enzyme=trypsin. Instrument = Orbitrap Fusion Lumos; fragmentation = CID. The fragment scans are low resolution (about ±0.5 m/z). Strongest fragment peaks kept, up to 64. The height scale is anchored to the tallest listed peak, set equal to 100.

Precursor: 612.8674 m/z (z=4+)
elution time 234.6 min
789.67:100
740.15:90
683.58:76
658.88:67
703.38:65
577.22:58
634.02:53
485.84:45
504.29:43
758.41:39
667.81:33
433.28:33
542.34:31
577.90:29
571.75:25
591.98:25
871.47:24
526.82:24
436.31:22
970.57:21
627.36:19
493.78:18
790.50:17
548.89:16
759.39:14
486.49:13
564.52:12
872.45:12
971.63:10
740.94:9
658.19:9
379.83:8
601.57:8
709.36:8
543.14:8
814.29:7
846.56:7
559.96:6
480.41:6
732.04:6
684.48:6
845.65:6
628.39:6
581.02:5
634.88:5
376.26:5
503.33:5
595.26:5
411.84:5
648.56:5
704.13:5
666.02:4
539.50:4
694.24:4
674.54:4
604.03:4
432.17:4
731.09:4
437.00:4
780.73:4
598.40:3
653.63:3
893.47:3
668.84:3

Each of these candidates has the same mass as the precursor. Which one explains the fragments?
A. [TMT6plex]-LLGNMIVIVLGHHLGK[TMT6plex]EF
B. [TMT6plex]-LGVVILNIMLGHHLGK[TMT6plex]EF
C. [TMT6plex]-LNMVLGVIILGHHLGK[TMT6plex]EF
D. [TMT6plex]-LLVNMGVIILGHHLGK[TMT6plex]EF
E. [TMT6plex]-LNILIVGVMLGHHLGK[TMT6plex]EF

Selected: A, [TMT6plex]-LLGNMIVIVLGHHLGK[TMT6plex]EF.

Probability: 99%
Annotation: [(709.36, "y4+"), (548.89, "y7++"), (634.02, "y9++"), (683.58, "y10++"), (740.15, "y11++"), (493.78, "y11+++"), (789.67, "y12++"), (526.82, "y12+++"), (564.52, "y13+++"), (627.36, "b4+"), (758.41, "b5+"), (871.47, "b6+"), (436.31, "b6++"), (970.57, "b7+"), (591.98, "b9++"), (667.81, "b11-H2O++"), (628.39, "b4+ isotope"), (759.39, "b5+ isotope"), (872.45, "b6+ isotope"), (971.63, "b7+ isotope")]